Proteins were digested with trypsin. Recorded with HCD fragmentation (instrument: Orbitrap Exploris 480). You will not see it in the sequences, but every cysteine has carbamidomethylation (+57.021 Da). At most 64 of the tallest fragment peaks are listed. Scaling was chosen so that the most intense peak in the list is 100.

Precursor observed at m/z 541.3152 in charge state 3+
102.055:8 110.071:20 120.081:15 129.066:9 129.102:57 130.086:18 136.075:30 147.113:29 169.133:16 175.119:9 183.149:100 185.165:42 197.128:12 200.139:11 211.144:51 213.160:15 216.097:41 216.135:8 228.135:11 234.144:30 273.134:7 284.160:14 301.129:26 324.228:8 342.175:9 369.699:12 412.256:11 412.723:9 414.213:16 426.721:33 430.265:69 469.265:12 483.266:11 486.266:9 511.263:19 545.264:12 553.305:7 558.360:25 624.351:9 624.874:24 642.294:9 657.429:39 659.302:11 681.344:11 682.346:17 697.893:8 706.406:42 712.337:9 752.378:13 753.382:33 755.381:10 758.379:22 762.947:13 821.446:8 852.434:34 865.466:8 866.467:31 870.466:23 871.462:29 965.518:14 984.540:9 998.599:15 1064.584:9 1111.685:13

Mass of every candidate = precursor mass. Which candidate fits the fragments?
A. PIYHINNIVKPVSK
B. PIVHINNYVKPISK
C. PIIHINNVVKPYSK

A, namely PIYHINNIVKPVSK. b and y ions matched: 19 for A, 5 for B and 6 for C.

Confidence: confident, 99%
Interpreted peaks: 110.071 immonium H; 129.102 y1-18; 130.086 y1-17; 136.075 immonium Y; 147.113 y1; 169.133 internal PV-28; 183.149 a2; 185.165 internal IV-28; 197.128 internal PV; 200.139 internal IN-28; 211.144 b2; 213.160 internal IV; 216.135 y2-18; 228.135 internal IN; 234.144 y2; 273.134 internal YH-28; 284.160 internal PVS; 301.129 internal YH; 342.175 internal INN; 369.699 b6^2; 412.256 y4-18; 414.213 internal IYH; 426.721 b7^2; 430.265 y4; 483.266 b8^2; 511.263 b4; 558.360 y5; 624.351 b5; 624.874 y11^2; 657.429 y6; 697.893 y12-17^2; 706.406 y12^2; 762.947 y13^2; 852.434 b7; 965.518 b8; 998.599 y9; 1064.584 b9; 1111.685 y10